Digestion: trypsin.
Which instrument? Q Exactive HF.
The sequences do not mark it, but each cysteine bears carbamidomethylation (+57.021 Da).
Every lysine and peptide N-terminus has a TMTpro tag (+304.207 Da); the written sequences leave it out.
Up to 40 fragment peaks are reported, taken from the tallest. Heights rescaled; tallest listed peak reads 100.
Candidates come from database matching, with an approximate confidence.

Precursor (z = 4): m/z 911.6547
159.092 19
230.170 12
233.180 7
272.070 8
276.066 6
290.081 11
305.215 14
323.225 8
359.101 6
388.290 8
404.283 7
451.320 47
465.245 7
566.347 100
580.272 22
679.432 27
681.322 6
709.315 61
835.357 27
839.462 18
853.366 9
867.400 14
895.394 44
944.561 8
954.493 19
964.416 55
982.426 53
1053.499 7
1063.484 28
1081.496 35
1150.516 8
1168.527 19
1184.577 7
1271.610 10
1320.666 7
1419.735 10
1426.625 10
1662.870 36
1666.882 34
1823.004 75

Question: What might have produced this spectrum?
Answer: CDEWSVSSNGQIECESAESTEDCIDK
Reliability: almost certain, 99%

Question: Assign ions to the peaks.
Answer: 159.09 (immonium W); 272.07 (int. EC-H2O); 276.07 (int. DC); 290.08 (int. EC); 305.22 (whole tag); 451.32 (y1); 465.25 (b1); 566.35 (y2); 580.27 (b2); 679.43 (y3); 681.32 (a3); 709.32 (b3); 839.46 (y4); 867.40 (a4); 895.39 (b4); 954.49 (y5); 964.42 (b5-H2O); 982.43 (b5); 1053.50 (a6); 1063.48 (b6-H2O); 1081.50 (b6); 1150.52 (b7-H2O); 1168.53 (b7); 1184.58 (y7); 1271.61 (y8); 1426.63 (b10)

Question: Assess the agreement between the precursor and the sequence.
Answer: The mass error is +0.1 ppm, as the calculated m/z is 911.6546.

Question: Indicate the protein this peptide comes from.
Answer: Serotransferrin (Tf, P12346), residues 373 to 398; the same sequence is also encoded elsewhere (other genes: 1).